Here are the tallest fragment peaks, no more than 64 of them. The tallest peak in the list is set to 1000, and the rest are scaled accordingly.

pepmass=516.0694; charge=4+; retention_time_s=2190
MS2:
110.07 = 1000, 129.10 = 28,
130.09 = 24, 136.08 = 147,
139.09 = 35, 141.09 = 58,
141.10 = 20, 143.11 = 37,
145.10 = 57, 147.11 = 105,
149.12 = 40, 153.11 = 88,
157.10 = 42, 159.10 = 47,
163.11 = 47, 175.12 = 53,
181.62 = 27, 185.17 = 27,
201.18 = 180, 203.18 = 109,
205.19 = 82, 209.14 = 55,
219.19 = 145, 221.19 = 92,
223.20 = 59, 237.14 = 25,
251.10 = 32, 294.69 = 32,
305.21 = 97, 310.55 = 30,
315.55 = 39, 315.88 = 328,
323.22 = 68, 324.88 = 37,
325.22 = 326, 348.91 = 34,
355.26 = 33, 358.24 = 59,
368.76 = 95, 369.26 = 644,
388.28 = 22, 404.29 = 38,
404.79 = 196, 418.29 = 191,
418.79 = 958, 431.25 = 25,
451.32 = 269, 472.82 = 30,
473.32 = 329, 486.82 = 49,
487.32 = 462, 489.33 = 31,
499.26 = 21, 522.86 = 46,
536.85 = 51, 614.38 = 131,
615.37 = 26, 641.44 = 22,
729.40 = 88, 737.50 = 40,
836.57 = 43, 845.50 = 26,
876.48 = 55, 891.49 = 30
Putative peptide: (+304.21)-K(+304.21)VHVIFN(+0.98)YK(+304.21) - 99%
Calculated monoisotopic mass: 2060.2551 Da
Explained intensity: 57%
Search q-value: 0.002
Assignments: 451.32 y_1, 614.38 y_2, 729.40 y_3, 876.48 y_4, 737.50 b_1, 369.26 b_1 2+, 836.57 b_2, 418.79 b_2 2+, 487.32 b_3 2+, 325.22 b_3 3+, 536.85 b_4 2+, 358.24 b_4 3+, 110.07 immonium H, 136.08 immonium Y, 305.21 whole tag

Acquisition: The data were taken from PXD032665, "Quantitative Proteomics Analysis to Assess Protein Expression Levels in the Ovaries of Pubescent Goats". Derived from Capra hircus. Sample details: strain: Anhui white goat; material: ovary; itraq mix: prepubertal and pubertal ovaries. The proteins underwent trypsin digestion. Measured on Q Exactive HF.